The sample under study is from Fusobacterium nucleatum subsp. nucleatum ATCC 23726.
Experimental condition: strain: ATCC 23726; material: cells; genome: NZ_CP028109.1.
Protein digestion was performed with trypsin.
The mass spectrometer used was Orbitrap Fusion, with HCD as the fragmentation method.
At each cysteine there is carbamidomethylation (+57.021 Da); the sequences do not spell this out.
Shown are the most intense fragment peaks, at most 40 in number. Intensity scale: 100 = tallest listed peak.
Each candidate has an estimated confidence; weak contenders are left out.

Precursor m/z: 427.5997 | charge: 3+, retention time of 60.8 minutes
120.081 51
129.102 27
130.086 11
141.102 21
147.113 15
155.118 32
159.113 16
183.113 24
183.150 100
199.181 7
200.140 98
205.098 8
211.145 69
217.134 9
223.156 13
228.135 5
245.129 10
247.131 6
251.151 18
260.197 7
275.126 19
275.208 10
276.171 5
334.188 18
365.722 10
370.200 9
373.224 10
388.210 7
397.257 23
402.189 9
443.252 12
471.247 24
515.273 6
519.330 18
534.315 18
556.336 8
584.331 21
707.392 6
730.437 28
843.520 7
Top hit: NIPIIPVHHIK, 0.99
Formula: C61H101N17O13
Error: +0.6 ppm
Explained intensity: 39%
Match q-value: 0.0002
Protein: tRNA N6-adenosine threonylcarbamoyltransferase (tsaD, Q8RFX8)
Location: 103-113
Protein's organism: Fusobacterium nucleatum
Neutral mass: 1279.777 Da
Stretches of unproven order: N1-I2, P3-I4, P6-V7
Matched peaks: 129.102 [y_1-H2O] | 130.086 [y_1-NH3] | 147.113 [y_1] | 200.140 [a_2] | 228.135 [b_2] | 260.197 [y_2] | 334.188 [PVH internal] | 365.722 [y_6++] | 388.210 [HHI internal] | 397.257 [y_3] | 471.247 [PVHH internal] | 534.315 [y_4] | 584.331 [PVHHI internal] | 730.437 [y_6] | 843.520 [y_7]